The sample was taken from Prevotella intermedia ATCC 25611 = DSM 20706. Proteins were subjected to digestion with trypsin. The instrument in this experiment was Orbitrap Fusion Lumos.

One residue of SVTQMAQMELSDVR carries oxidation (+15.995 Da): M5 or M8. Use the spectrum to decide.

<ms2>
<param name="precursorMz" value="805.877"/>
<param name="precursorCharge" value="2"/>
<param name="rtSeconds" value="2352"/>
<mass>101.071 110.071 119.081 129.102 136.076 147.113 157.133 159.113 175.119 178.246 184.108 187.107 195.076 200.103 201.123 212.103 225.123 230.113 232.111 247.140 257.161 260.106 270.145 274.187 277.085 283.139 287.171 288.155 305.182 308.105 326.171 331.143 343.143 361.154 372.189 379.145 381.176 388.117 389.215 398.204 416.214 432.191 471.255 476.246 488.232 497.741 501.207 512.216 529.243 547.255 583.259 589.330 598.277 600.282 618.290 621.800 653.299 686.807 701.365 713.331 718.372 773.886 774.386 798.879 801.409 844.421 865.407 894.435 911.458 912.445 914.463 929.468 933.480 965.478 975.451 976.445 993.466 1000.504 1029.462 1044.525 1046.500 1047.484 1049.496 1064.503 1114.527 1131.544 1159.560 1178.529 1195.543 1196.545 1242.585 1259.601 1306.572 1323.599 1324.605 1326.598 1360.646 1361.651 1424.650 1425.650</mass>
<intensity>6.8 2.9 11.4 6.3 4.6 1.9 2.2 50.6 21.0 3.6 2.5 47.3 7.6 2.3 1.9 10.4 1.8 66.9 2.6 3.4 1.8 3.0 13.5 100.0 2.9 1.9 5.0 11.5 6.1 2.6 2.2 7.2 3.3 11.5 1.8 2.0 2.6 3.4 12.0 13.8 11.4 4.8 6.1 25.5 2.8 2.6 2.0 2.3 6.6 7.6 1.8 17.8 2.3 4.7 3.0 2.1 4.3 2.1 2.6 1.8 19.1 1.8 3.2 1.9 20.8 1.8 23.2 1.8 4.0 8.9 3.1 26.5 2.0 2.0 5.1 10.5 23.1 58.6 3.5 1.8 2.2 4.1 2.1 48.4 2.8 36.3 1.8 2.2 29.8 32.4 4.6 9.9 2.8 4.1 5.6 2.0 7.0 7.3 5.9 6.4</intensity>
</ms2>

The peptide is SVTQMAQM(+15.99)ELSDVR, with the modification on M8. y7 at 865.407, y8 at 993.466 and y9 at 1064.503 can be matched with the modification on M8, but not with it on M5.

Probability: 0.99
Assignments:
mz,ion
101.071,immonium Q
159.113,a2
175.119,y1
187.107,b2
200.103,internal AQ
201.123,internal VT
212.103,internal TQ-H2O
230.113,internal TQ
232.111,internal QM-CO
257.161,y2-NH3
260.106,internal QM
270.145,b3-H2O
274.187,y2
277.085,internal M(+15.99)E
288.155,b3
331.143,internal QMA
343.143,internal TQM-H2O
361.154,internal TQM
372.189,y3-NH3
389.215,y3
398.204,b4-H2O
416.214,b4
432.191,internal TQMA
476.246,y4
488.232,y8-H2O^2
529.243,b5-H2O
547.255,b5
589.330,y5
598.277,y10^2
600.282,b6-H2O
618.290,b6
653.299,y11-H2O^2
718.372,y6
801.409,y7-CH4SO
865.407,y7
929.468,y8-CH4SO
975.451,y8-H2O
976.445,y8-NH3
993.466,y8
1000.504,y9-CH4SO
1046.500,y9-H2O
1047.484,y9-NH3
1064.503,y9
1131.544,y10-CH4SO
1195.543,y10
1196.545,y10 isotope
1259.601,y11-CH4SO
1306.572,y11-NH3
1323.599,y11
1324.605,y11 isotope
1360.646,y12-CH4SO
1361.651,y12-CH4SO isotope
1424.650,y12
1425.650,y12 isotope